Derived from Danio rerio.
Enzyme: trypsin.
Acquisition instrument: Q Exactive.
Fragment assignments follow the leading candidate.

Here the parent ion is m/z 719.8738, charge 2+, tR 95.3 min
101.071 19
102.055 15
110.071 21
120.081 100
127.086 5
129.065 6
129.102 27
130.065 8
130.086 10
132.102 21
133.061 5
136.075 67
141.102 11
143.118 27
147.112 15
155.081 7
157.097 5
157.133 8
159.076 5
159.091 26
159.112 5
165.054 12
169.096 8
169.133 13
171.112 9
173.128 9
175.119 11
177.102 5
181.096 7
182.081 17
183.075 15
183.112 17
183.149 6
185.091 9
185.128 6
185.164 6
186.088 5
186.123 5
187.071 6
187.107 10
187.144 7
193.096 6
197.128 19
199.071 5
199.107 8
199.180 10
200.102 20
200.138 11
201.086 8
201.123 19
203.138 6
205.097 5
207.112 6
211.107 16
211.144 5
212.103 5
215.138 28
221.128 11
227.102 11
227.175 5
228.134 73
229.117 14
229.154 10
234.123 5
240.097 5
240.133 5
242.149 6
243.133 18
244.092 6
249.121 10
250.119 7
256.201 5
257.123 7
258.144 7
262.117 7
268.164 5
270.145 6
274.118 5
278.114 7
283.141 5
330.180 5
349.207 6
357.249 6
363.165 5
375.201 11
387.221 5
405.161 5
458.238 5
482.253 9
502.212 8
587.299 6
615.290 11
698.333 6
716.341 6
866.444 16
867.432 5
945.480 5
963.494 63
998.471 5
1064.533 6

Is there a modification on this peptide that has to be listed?
Yes. Modification list: carbamidomethylation on C7.

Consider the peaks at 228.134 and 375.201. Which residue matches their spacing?
The residue matching the gap of 147.067 is phenylalanine (F), residue mass 147.068.

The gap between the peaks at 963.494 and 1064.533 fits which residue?
gap=101.039; residue=threonine (T); residue mass=101.048

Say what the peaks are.
147.11 [y1], 349.21 [y3], 866.44 [y7], 963.49 [y8], 482.25 [y8^2+], 1064.53 [y9], 228.13 [b2], 375.20 [b3], 129.10 [y1-18], 130.09 [y1-17], 945.48 [y8-18], 211.11 [b2-17], 458.24 [b4-18], 200.14 [a2], 363.17 [internal NFT], 405.16 [internal PC(cam)F], 502.21 [internal PPC(cam)F], 615.29 [internal PPC(cam)FI], 716.34 [internal PPC(cam)FIT], 120.08 [immonium F]

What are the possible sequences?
{"LNFTPPC(cam)FITTK": "99%"}